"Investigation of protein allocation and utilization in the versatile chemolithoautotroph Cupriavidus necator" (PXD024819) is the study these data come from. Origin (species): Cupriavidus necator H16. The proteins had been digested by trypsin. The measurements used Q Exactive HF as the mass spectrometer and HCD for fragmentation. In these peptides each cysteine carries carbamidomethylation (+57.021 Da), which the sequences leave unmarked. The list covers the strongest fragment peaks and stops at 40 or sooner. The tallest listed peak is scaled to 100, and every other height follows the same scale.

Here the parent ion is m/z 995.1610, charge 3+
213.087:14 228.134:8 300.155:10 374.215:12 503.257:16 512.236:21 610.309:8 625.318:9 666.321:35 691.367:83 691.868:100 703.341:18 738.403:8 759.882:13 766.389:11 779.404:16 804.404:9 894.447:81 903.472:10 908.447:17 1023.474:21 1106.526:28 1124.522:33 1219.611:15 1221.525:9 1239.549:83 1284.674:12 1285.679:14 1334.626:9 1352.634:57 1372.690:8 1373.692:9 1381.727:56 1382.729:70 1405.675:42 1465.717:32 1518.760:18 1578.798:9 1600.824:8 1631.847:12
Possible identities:
  AIRDYFQPDIGEILIDTDEIYEQAR (high, 99%)
Modifications: none | Chemical formula: C133H203N33O45 | Precursor error: +0.0 ppm | Bonds covered: 15 of 24 | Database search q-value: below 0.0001 | Source protein: Ribonuclease E (cafA2, Q0K8K8) | Precursor neutral mass: 2982.461 Da
Fragment ions: 213.087 is internal PD; 300.155 is internal IGE; 374.215 is y3+; 503.257 is y4+; 512.236 is y8++; 610.309 is b10++; 625.318 is internal PDIGEI; 666.321 is y5+; 703.341 is b12++; 759.882 is b13++; 766.389 is b6+; 779.404 is y6+; 894.447 is b7+; 908.447 is y7+; 1023.474 is y8+; 1106.526 is b9+; 1124.522 is y9+; 1219.611 is b10+; 1239.549 is y10+; 1334.626 is y11-H2O+; 1352.634 is y11+; 1405.675 is b12+; 1465.717 is y12+; 1518.760 is b13+; 1578.798 is y13+; 1631.847 is b14+